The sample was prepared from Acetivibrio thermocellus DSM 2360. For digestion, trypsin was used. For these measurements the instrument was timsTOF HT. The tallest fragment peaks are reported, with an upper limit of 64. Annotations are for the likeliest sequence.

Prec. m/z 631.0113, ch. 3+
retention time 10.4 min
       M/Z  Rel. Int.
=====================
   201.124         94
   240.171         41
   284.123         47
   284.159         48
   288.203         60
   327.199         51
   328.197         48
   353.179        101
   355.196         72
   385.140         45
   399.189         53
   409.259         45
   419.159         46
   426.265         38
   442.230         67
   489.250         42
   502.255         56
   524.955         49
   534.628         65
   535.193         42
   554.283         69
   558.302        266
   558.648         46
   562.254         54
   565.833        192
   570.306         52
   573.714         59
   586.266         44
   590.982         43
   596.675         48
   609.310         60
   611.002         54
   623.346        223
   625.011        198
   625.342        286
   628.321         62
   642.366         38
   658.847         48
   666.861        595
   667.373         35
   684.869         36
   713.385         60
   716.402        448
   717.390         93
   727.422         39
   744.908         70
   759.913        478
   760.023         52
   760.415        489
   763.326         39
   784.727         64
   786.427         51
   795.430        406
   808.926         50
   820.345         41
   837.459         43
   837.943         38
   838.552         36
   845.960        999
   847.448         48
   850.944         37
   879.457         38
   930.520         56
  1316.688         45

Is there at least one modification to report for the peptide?
The answer is no.

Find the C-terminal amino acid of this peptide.
That is arginine (R).

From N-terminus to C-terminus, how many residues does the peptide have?
It contains 17 residues.

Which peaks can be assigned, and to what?
- b2, 201.124
- b3-H2O, 284.159
- y2, 288.203
- b4-H2O, 355.196
- y6(2+), 409.259
- b5-H2O, 442.230
- y9(2+), 565.833
- y10(2+), 623.346
- parent-H2O(3+), 625.011
- parent-NH3(3+), 625.342
- b7-H2O, 628.321
- y11(2+), 666.861
- y12(2+), 716.402
- y13(2+), 759.913
- y13(2+) iso1, 760.415
- y14-H2O(2+), 786.427
- y14(2+), 795.430
- y15-NH3(2+), 837.459
- y15(2+), 845.960

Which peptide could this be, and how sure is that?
{"SLTASVSDIAEYLRPIR": "almost certain"}